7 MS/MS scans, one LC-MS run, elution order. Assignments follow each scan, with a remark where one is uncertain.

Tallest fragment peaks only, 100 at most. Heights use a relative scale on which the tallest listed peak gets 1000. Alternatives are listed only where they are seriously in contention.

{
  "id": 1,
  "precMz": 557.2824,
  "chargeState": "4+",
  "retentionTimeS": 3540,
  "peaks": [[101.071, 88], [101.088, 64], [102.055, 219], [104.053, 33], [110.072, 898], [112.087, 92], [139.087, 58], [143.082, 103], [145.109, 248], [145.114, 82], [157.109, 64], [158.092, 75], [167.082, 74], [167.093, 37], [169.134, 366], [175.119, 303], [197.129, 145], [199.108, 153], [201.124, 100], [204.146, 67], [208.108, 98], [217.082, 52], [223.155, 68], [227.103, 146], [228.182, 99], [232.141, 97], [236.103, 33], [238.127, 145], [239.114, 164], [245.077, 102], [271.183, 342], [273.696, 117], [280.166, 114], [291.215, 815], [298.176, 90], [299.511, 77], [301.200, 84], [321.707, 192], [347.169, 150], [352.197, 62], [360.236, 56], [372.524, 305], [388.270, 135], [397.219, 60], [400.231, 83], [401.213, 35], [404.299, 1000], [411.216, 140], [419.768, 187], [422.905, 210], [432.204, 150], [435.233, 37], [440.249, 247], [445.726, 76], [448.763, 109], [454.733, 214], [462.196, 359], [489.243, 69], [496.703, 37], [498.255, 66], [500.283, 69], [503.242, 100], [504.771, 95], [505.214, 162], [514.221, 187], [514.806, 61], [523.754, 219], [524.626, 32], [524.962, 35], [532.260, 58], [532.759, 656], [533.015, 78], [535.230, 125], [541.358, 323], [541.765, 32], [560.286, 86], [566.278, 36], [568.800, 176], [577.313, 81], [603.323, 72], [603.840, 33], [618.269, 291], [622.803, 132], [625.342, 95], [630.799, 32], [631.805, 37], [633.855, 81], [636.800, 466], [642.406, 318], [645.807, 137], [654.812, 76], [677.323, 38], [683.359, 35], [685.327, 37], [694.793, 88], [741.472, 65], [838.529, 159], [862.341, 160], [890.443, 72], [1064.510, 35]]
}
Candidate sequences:
1. [+144.1021]-SDDSK[+144.1021]SSS[+79.9663]PEPVTHLK[+144.1021] (40%)
2. [+144.1021]-SDDSK[+144.1021]S[+79.9663]SSPEPVTHLK[+144.1021] (30%)
3. [+144.1021]-SDDSK[+144.1021]SS[+79.9663]SPEPVTHLK[+144.1021] (25%)
Source protein: Rho GTPase-activating protein 1 (Arhgap1, Q5FWK3)
Peak identities (first sequence):
y2: 404.30
Imm-H: 110.07
y1: 291.22
b8-H3PO4++: 532.76
int. PV-CO: 169.13
b3: 462.20
y3++: 271.18
y3: 541.36
y4: 642.41
whole tag: 145.11
Imm-E: 102.06
b6++: 454.73
y4++: 321.71
y6++: 419.77
int. TH: 239.11
y6: 838.53
int. PE-CO: 199.11
b2: 347.17
int. PE: 227.10
int. PV: 197.13
b5++: 411.22
b10-H3PO4++: 645.81
int. PVT-H2O: 280.17
int. VT: 201.12
b1: 232.14
int. PVT: 298.18
b10++: 694.79
b6-H2O++: 445.73
b6-H2O: 890.44
b7-H2O++: 489.24
a1: 204.15
y5: 741.47
int. THL: 352.20
int. SK[+144.1021]: 360.24
int. PVTH: 435.23
b8-H3PO4: 1064.51

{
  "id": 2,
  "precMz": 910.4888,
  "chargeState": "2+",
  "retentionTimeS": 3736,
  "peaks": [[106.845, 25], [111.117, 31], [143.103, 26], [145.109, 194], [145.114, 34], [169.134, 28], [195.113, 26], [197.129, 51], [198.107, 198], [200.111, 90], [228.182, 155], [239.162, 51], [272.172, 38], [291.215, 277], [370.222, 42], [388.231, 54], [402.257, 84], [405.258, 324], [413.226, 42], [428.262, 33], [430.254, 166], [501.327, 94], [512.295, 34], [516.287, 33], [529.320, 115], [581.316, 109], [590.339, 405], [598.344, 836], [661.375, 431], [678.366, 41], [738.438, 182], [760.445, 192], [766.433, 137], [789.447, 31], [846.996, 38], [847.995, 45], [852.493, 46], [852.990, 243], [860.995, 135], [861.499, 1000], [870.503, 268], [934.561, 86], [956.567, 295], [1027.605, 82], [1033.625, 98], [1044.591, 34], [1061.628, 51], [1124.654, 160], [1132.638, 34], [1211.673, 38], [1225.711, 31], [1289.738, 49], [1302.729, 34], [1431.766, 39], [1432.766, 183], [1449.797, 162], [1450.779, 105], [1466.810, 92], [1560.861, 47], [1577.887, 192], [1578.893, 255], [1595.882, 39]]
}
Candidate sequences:
1. [+144.1021]-REVS[+79.9663]PAPVVAGQNK[+144.1021] (99%)
Precursor mass error: +1.8 ppm; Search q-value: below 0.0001; Source protein: Signal-induced proliferation-associated 1-like protein 3 (Sipa1l3, G3X9J0); Order not shown by the fragments: R1-E2, P7-V8, G11-Q12
Peak identities:
precursor-H3PO4++: 861.50
b4-H3PO4: 598.34
y5: 661.38
y4: 590.34
y2: 405.26
y8: 956.57
y1: 291.22
whole tag: 145.11
y6: 760.45
b2: 430.25
y10: 1124.65
b6-H3PO4: 766.43
b3: 529.32
a3: 501.33
a2: 402.26
y9: 1027.61
y2-NH3: 388.23
b9-H3PO4: 1061.63
int. PV: 197.13
b2-NH3: 413.23
b3-NH3: 512.30
y3-NH3: 516.29
int. PV-CO: 169.13

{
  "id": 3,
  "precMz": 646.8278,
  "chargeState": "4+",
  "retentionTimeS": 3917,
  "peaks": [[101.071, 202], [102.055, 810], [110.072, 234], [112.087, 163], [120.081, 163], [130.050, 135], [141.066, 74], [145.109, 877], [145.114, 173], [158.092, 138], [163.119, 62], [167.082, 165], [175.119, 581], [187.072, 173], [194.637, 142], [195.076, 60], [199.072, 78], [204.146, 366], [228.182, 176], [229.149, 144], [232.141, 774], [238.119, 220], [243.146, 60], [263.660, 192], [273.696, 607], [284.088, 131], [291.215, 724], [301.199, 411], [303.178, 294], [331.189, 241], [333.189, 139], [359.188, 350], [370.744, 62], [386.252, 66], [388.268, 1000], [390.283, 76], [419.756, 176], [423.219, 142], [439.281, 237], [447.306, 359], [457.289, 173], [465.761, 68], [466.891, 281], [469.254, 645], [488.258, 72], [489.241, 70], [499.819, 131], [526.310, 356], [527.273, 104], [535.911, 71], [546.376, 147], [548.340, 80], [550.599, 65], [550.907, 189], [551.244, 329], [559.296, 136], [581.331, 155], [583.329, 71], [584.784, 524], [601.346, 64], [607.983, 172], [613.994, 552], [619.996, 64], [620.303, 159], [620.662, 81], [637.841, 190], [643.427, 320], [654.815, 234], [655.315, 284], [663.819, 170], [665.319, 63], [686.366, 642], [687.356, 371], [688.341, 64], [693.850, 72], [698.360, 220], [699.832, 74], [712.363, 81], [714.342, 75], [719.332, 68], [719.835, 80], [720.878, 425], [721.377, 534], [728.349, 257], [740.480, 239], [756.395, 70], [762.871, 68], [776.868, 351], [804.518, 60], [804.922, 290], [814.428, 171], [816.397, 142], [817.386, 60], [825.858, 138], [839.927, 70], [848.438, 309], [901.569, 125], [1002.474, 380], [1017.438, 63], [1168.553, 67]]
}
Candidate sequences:
1. [+144.1021]-RAHGC[+57.0215]FQDGRS[+79.9663]PGPPPPVGVK[+144.1021] (90%)
Precursor mass error: +1.8 ppm; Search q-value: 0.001; Source protein: Probable E3 ubiquitin-protein ligase IRF2BPL (Irf2bpl, Q8K3X4); Order not shown by the fragments: R1-R10, S11-G13
Peak identities:
whole tag: 145.11
y1: 291.22
y3: 447.31
b13-H3PO4++: 776.87
b13+++ isotope: 551.24
y5: 643.43
y6: 740.48
Imm-H: 110.07
Imm-Q: 101.07
b13+++: 550.91
Imm-R-NH3: 112.09
Imm-F: 120.08
y4: 546.38
b13++: 825.86
y2: 390.28
b11-H3PO4++: 699.83
b10++: 665.32
y6++: 370.74

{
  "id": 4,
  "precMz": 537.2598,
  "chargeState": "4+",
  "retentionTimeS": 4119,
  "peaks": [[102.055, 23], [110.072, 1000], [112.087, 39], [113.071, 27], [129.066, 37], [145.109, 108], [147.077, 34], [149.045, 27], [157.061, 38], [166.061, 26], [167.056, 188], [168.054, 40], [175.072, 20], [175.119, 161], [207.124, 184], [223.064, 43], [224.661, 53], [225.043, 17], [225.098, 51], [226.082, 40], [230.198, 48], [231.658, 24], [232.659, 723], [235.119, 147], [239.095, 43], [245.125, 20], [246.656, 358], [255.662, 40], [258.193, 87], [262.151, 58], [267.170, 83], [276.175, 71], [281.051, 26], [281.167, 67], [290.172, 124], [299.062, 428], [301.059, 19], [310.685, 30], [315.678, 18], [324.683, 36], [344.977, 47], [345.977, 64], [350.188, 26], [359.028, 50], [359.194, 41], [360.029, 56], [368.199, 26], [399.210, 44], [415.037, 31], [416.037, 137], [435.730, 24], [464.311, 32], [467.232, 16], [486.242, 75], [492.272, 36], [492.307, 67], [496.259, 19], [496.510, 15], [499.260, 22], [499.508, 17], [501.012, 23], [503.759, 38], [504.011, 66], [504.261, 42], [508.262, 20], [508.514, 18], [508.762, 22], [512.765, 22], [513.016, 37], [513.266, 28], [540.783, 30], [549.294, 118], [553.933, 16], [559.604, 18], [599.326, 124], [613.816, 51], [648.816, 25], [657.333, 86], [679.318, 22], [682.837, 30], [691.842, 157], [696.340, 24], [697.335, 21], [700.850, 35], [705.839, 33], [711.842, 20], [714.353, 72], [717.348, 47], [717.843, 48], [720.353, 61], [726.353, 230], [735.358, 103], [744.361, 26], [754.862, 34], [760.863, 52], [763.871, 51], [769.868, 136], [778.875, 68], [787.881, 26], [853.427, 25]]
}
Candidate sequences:
1. [+144.1021]-IPHSS[+79.9663]SSENIRDLSHSR (40%)
2. [+144.1021]-IPHSSS[+79.9663]SENIRDLSHSR (35%)
3. [+144.1021]-IPHS[+79.9663]SSSENIRDLSHSR (20%)
Source protein: Protein phosphatase Slingshot homolog 2 (Ssh2, Q5SW75)
Peak identities (first sequence):
Imm-H: 110.07
b3++: 246.66
int. PH-CO: 207.12
y1: 175.12
y12-H2O++: 691.84
int. PH: 235.12
b4++: 290.17
y5: 599.33
y9++: 549.29
whole tag: 145.11
y13-H3PO4++: 735.36
b1: 258.19
y11++: 657.33
y4: 486.24
y6: 714.35
y14-H3PO4++: 778.88
b3: 492.31
b4-H2O++: 281.17
y2: 262.15
int. HS: 225.10
y10++: 613.82
a1: 230.20
y3: 399.21
Imm-R-NH3: 112.09
int. SS-H2O: 157.06
precursor-H3PO4++++ isotope: 513.02
y8++: 492.27
b5-H3PO4++: 324.68
y12++: 700.85
int. SS-CO: 147.08
a3: 464.31
y9-NH3++: 540.78
precursor-H3PO4++++ 2nd isotope: 513.27
b6-H3PO4++: 368.20
y7-NH3: 853.43
y11-NH3++: 648.82
y7++: 435.73
y6-H2O: 696.34
Imm-E: 102.06
precursor-H3PO4++++: 512.77
int. NIRD: 499.26
y2-NH3: 245.13
int. SS: 175.07

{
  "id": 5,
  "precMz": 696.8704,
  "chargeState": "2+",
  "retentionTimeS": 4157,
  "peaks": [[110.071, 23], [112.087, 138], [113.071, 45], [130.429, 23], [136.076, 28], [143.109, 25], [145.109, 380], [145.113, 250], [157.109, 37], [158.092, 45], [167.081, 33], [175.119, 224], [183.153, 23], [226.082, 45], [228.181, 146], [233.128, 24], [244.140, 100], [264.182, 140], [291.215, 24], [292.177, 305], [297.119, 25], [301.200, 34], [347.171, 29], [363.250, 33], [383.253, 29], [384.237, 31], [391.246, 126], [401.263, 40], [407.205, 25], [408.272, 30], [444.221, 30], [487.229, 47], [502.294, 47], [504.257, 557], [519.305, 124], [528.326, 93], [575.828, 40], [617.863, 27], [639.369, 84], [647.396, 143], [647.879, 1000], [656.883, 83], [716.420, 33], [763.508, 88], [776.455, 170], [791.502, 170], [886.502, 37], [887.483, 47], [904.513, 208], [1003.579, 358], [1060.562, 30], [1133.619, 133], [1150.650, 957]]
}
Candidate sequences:
1. [+144.1021]-FVQK[+144.1021]PYS[+79.9663]R (99%)
Precursor mass error: +4.0 ppm; Source protein: Ceramide transfer protein (Cert1, Q9EQG9); Order not shown by the fragments: P5-S7
Peak identities:
precursor-H3PO4++: 647.88
y4-H3PO4: 504.26
whole tag: 145.11
y7-H3PO4: 1003.58
b1: 292.18
y1: 175.12
y6-H3PO4: 904.51
y5-H3PO4: 776.46
b4: 791.50
a1: 264.18
Imm-R-NH3: 112.09
b2: 391.25
b3: 519.31
y2-H3PO4: 244.14
a4: 763.51
y7-H3PO4++: 502.29
y1-NH3: 158.09
int. QK[+144.1021]: 401.26
y1-H2O: 157.11
a2: 363.25
Imm-Y: 136.08
y3-H3PO4: 407.21

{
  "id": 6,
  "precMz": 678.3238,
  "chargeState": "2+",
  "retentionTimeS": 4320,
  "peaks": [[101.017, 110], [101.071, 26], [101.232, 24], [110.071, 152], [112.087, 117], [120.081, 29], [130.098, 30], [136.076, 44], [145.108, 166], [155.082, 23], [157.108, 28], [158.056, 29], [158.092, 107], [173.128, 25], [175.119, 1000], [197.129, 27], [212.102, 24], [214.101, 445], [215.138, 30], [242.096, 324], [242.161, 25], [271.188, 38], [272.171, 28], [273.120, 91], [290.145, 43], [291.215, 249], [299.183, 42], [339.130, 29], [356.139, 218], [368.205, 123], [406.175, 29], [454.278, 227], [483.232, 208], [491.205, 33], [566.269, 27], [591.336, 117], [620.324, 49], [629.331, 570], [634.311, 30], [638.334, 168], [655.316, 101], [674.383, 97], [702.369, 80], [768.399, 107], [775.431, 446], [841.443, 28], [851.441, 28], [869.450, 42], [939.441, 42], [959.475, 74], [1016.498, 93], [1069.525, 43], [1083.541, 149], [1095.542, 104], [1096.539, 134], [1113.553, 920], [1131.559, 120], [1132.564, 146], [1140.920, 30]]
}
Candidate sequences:
1. [+144.1021]-PGS[+79.9663]DTALTVDR (99%)
Precursor mass error: +5.8 ppm; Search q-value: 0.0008; Source protein: Transmembrane and coiled-coil domain protein 3 (Tmcc3, Q8R310); Order not shown by the fragments: S3-D4, A6-V9
Peak identities:
y1: 175.12
precursor-H3PO4++: 629.33
y7: 775.43
b4-H3PO4: 483.23
whole tag: 145.11
b10-H3PO4: 1083.54
b3-H3PO4: 368.21
Imm-R-NH3: 112.09
y1-NH3: 158.09
b7-H3PO4: 768.40
b6-H3PO4: 655.32
y6: 674.38
y10-H3PO4: 1016.50
y2-NH3: 273.12
y9-H3PO4: 959.48
y2: 290.15
b2: 299.18
b8-H3PO4: 869.45
a2: 271.19
int. LT: 215.14
y1-H2O: 157.11
int. LT-H2O: 197.13
b1: 242.16

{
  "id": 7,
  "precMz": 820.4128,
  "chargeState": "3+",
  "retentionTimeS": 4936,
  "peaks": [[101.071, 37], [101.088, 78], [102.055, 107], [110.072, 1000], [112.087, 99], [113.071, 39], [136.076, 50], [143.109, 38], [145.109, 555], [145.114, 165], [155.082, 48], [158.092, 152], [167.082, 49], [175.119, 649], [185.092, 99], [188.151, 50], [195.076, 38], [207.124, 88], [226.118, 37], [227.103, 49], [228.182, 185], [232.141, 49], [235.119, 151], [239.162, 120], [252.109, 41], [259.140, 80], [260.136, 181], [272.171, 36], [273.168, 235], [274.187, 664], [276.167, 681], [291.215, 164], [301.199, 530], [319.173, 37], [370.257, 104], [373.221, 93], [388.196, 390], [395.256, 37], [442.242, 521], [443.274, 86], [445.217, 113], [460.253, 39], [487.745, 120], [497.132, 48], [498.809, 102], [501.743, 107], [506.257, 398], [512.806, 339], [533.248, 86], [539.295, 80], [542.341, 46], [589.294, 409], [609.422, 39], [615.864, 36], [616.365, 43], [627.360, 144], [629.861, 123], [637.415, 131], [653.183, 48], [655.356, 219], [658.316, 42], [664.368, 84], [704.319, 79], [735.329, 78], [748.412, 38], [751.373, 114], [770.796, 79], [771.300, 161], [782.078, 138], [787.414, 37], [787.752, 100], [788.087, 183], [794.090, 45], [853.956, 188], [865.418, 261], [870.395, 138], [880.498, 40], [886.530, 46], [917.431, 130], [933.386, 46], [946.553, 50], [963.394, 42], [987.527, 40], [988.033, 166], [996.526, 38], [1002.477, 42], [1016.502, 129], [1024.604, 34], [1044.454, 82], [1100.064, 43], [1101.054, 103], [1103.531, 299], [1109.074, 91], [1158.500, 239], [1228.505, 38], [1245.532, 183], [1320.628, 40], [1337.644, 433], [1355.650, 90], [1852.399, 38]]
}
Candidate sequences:
1. [+144.1021]-QDGPLPK[+144.1021]PHSVS[+79.9663]LNDTETR (95%)
Precursor mass error: +2.8 ppm; Source protein: Vesicle-associated membrane protein-associated protein A (Vapa, Q9WV55); Order not shown by the fragments: P4-L5, P6-K7, P8-H9, S10-L13, N14-D15, T16-E17
Peak identities:
Imm-H: 110.07
y2: 276.17
y1: 175.12
whole tag: 145.11
y12-H3PO4: 1337.64
y4: 506.26
b2: 388.20
b7++: 512.81
y10-H3PO4: 1103.53
b1: 273.17
b5: 655.36
b13-H2O++: 853.96
precursor-H3PO4+++ isotope: 788.09
y1-NH3: 158.09
int. PH: 235.12
a5: 627.36
y8-H3PO4: 917.43
y9-H3PO4: 1016.50
b9++: 629.86
b3: 445.22
Imm-E: 102.06
int. PK[+144.1021]: 370.26
precursor-H3PO4+++: 787.75
Imm-R-NH3: 112.09
int. PH-CO: 207.12
b10-H2O++: 664.37
y2-NH3: 259.14
y6: 735.33
int. GP: 155.08
y17-H3PO4++: 987.53
Imm-Q: 101.07
b7: 1024.60

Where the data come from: Sample source (organism): Mus musculus. Conditions of this sample: material: primary astrocytes; extract: singly phosphorylated peptides; fraction: 2. For digestion, trypsin was used. Spectra from Q Exactive.